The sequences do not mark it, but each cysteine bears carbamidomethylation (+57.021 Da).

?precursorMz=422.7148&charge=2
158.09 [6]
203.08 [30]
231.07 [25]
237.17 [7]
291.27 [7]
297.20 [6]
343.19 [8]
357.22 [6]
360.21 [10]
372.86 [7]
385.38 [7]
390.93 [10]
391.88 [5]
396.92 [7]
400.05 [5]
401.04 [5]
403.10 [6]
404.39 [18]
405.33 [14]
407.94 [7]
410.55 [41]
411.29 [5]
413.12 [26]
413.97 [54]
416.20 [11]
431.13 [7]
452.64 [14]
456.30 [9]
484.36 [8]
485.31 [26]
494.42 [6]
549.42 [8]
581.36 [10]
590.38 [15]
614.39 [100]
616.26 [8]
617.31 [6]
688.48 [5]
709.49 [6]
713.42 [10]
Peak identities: {"357.22": "y3 +ATR(+10)", "485.31": "y5 +AG", "614.39": "y6 +E", "713.42": "y7 +V", "231.07": "b2 +MV", "360.21": "b3 +E", "431.13": "b4 +A", "343.19": "b3-NH3", "203.08": "a2", "413.97": "prec-H2O++"}
Best hit: MVEAGATR(+10) - 0.99
PTMs: a heavy SILAC label on R8 | Elemental formula: C27[13C]6H59N7[15N]4O12S | Theoretical neutral mass: 843.4148 Da | Precursor error: +0.3 ppm | Intensity explained: 49% | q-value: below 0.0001 | Precursor neutral mass: 843.415 Da | Order taken from the database: A6-R8

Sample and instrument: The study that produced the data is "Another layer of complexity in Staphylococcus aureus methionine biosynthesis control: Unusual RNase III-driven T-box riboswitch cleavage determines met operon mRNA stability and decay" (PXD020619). Sample: Staphylococcus aureus subsp. aureus str. Newman. The enzyme used for digestion was trypsin. MS/MS fragmentation: CID. MS2 resolution: low (0.5 m/z tolerance).